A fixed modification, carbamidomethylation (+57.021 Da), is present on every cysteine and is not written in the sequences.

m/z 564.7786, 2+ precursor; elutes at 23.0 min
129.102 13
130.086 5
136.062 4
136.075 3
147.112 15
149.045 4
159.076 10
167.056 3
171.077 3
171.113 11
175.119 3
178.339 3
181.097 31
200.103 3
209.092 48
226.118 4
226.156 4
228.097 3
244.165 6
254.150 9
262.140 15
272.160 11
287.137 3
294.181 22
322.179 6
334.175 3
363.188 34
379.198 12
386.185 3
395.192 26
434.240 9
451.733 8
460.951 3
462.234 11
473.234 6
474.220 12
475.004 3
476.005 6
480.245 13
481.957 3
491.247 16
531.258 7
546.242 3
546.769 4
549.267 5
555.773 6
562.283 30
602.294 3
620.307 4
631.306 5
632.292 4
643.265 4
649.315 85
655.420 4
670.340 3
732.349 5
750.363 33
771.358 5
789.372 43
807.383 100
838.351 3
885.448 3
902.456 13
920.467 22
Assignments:
129.102	y1-H2O
130.086	y1-NH3
147.112	y1
159.076	int. GT
171.113	int. IG
181.097	a2
200.103	int. AQ
209.092	b2
254.150	int. IGT-H2O
262.140	y2
272.160	int. IGT
287.137	int. SAQ
294.181	a3
322.179	b3
363.188	y3
379.198	b4
395.192	y8-H2O^2
451.733	y9-H2O^2
462.234	b5-H2O
473.234	y4-H2O
474.220	y4-NH3
480.245	b5
491.247	y4
549.267	b6-H2O
555.773	parent-H2O^2
562.283	y5
620.307	b7-H2O
631.306	y6-H2O
632.292	y6-NH3
649.315	y6
732.349	y7-H2O
750.363	y7
789.372	y8-H2O
807.383	y8
902.456	y9-H2O
920.467	y9
Best hit: (pyro)-QPIGTSAQTDK
Match confidence: firm, 99%
Modifications: cyclisation to pyroglutamate on the N-terminus | Formula: C47H77N13O19 | Explained intensity: 86% | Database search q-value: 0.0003 | Species: Arabidopsis thaliana | Neutral mass: 1127.543 Da | Residues the ladder does not order: Q1-P2

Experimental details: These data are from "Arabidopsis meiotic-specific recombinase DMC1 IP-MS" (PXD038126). The analysed material came from Arabidopsis thaliana. Conditions of this sample: treatment: anti-FLAG immunoprecipitation. Digestion protease: trypsin. The measurements used Orbitrap Fusion Lumos as the mass spectrometer and HCD for fragmentation.